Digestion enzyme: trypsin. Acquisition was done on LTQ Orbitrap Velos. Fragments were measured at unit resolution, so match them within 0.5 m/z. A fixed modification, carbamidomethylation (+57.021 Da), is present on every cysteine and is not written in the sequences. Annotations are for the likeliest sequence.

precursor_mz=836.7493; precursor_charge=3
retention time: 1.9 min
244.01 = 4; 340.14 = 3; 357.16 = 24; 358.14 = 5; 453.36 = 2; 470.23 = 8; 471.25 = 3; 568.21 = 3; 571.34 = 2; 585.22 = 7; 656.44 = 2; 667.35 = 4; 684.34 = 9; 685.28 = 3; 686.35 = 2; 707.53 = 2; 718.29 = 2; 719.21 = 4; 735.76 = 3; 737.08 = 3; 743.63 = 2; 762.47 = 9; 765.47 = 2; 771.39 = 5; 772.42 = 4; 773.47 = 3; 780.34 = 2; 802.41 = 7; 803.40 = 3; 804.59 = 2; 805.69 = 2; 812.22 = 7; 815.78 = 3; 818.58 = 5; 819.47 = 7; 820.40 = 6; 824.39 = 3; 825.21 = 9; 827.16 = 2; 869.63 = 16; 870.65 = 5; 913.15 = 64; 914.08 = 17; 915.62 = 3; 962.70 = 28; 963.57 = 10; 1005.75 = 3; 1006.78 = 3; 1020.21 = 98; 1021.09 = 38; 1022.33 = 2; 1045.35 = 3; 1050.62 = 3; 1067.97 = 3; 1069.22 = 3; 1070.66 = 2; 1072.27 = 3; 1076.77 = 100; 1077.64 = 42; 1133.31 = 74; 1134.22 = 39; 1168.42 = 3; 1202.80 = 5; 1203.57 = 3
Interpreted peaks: 762.47 is y13++, 869.63 is y15++ +DV, 913.15 is y16++ +S, 962.70 is y17++ +V, 1020.21 is y18++ +D, 1076.77 is y19++ +L, 1133.31 is y20++ +L, 244.01 is b2 +NE, 357.16 is b3 +L, 470.23 is b4 +L, 585.22 is b5 +D, 684.34 is b6 +V, 771.39 is b7 +S, 340.14 is b3-NH3, 568.21 is b5-NH3, 667.35 is b6-NH3, 358.14 is b3 isotope, 471.25 is b4 isotope, 685.28 is b6 isotope
Peptide call: NELLDVSDVSDTINSIREDVFK
Confidence in the match: fairly high
Other candidates: none found
Modifications: none | Elemental formula: C107H174N28O41 | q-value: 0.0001 | Measured neutral mass: 2507.226 Da | Order taken from the database: N1-E2, D8-V9, S10-K22